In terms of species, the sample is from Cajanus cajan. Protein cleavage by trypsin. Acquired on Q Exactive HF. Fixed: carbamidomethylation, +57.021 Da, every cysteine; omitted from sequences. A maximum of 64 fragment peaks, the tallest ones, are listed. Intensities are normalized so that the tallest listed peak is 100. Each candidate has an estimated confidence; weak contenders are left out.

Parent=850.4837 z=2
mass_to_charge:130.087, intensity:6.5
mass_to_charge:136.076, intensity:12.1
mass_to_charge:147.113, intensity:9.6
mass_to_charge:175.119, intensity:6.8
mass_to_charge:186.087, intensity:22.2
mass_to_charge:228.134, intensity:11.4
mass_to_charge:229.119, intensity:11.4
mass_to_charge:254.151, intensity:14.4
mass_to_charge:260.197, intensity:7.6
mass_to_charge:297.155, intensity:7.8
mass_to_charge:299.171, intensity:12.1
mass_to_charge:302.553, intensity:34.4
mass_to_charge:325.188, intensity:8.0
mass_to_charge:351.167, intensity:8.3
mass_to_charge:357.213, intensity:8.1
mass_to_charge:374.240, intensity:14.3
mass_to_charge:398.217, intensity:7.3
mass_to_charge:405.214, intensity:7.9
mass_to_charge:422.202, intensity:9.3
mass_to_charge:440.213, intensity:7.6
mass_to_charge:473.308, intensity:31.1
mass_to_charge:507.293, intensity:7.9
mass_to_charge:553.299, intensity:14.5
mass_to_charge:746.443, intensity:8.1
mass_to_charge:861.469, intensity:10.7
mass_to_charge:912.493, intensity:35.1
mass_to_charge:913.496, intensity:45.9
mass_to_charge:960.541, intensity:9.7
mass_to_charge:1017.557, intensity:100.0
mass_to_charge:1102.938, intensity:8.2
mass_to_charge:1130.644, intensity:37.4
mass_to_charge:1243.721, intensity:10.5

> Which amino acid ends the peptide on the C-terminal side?
K (lysine).

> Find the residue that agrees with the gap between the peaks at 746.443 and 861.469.
Gap of 115.026 observed, consistent with residue mass 115.027 for aspartate (D).

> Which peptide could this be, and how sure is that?
ANLSALLGVDSSVVNIK (confidence 99%)

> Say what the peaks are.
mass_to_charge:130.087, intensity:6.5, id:y(1)-NH3
mass_to_charge:136.076, intensity:12.1, id:?
mass_to_charge:147.113, intensity:9.6, id:y(1)
mass_to_charge:175.119, intensity:6.8, id:?
mass_to_charge:186.087, intensity:22.2, id:b(2)
mass_to_charge:228.134, intensity:11.4, id:int(NL)
mass_to_charge:229.119, intensity:11.4, id:?
mass_to_charge:254.151, intensity:14.4, id:?
mass_to_charge:260.197, intensity:7.6, id:y(2)
mass_to_charge:297.155, intensity:7.8, id:?
mass_to_charge:299.171, intensity:12.1, id:b(3)
mass_to_charge:302.553, intensity:34.4, id:?
mass_to_charge:325.188, intensity:8.0, id:?
mass_to_charge:351.167, intensity:8.3, id:?
mass_to_charge:357.213, intensity:8.1, id:y(3)-NH3
mass_to_charge:374.240, intensity:14.3, id:y(3)
mass_to_charge:398.217, intensity:7.3, id:?
mass_to_charge:405.214, intensity:7.9, id:?
mass_to_charge:422.202, intensity:9.3, id:?
mass_to_charge:440.213, intensity:7.6, id:b(5)-NH3
mass_to_charge:473.308, intensity:31.1, id:y(4)
mass_to_charge:507.293, intensity:7.9, id:?
mass_to_charge:553.299, intensity:14.5, id:b(6)-NH3
mass_to_charge:746.443, intensity:8.1, id:y(7)
mass_to_charge:861.469, intensity:10.7, id:y(8)
mass_to_charge:912.493, intensity:35.1, id:?
mass_to_charge:913.496, intensity:45.9, id:?
mass_to_charge:960.541, intensity:9.7, id:y(9)
mass_to_charge:1017.557, intensity:100.0, id:y(10)
mass_to_charge:1102.938, intensity:8.2, id:?
mass_to_charge:1130.644, intensity:37.4, id:y(11)
mass_to_charge:1243.721, intensity:10.5, id:y(12)

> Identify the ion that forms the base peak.
m/z 1017.557 represents y(10), namely the last 10 residues (GVDSSVVNIK), charge 1+.

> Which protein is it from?
2-C-methyl-D-erythritol 2,4-cyclodiphosphate synthase (KK1_013644, A0A151TJV0), residues 186 to 202.